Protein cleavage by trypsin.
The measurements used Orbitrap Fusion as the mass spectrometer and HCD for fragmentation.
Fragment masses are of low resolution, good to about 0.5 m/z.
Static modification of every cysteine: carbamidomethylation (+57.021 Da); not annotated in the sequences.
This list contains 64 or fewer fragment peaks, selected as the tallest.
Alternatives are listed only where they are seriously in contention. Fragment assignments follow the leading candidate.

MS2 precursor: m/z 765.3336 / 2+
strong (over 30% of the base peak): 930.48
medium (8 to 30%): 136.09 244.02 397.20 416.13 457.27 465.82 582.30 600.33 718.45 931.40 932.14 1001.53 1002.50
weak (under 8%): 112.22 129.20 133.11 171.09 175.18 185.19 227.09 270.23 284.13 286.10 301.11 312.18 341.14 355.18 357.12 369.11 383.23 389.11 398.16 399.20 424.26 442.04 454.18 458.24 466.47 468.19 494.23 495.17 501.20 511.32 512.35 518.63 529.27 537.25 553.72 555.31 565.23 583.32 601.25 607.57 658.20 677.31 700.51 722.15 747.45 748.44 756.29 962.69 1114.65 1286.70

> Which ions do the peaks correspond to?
[(175.18, "y1+"), (227.09, "b2-NH3+"), (244.02, "b2+"), (284.13, "b3-NH3+"), (286.10, "y2-NH3+"), (301.11, "b3+"), (399.20, "b4-NH3+"), (416.13, "b4+"), (457.27, "y4+"), (458.24, "y4+ iso1"), (465.82, "y8++"), (511.32, "b5-H2O+"), (512.35, "b5-NH3+"), (529.27, "b5+"), (582.30, "b6-H2O+"), (600.33, "b6+"), (601.25, "b6+ iso1"), (718.45, "y6+"), (930.48, "y8+"), (931.40, "y8+ iso1"), (1001.53, "y9+"), (1002.50, "y9+ iso1"), (1114.65, "y10+"), (1286.70, "y12+")]

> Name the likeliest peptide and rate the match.
DQGDLAPDCTPGQR
Assignment confidence: almost certain, 99%
Other possibilities: none

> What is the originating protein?
Arginase (rocF, A0A2N9AYH2), residues 48 to 61 (not unique: other genes encoding it, 1).

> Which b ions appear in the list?
b2, b3, b4, b5 and b6.

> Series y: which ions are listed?
y1, y4, y6, y8, y9, y10 and y12.

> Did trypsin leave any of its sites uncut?
Zero missed sites.